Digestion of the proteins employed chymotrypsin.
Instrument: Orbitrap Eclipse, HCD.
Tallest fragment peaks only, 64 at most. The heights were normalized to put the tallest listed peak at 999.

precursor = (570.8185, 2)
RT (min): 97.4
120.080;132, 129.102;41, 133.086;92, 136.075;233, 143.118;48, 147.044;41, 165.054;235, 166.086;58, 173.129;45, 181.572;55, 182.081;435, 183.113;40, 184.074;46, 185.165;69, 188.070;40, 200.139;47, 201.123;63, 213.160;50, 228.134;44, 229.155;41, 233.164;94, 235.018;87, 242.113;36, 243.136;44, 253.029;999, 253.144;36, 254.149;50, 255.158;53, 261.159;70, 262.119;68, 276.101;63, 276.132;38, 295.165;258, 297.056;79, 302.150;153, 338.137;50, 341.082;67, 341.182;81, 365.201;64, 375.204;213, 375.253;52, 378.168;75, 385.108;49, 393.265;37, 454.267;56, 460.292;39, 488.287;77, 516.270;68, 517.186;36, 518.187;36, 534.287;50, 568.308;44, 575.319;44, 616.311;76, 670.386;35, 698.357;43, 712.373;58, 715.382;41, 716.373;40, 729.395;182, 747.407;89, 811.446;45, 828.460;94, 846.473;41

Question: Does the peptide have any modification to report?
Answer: None.

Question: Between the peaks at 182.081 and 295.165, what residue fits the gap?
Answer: Spacing 113.084 -> leucine or isoleucine (L/I), residue mass 113.084.

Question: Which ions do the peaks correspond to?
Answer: 182.081 y1, 295.165 y2, 261.159 b2, 375.204 b3, 488.287 b4, 575.319 b5, 747.407 b7, 846.473 b8, 729.395 b7-H2O, 828.460 b8-H2O, 233.164 a2, 460.292 a4, 120.080 imm(F), 136.075 imm(Y)

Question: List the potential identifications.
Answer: IFNISATVLY (prob. 99%)

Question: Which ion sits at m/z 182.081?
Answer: The peak at m/z 182.081 is the ion y1, which here means the last residue (Y), charge 1+.

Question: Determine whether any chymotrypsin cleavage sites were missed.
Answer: Yes; the enzyme missed 2, after F2 and L9.

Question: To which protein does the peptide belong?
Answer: Plasmolipin (PLLP, Q9Y342), residues 106 to 115.

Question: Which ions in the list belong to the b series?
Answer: b2, b3, b4, b5, b7 and b8.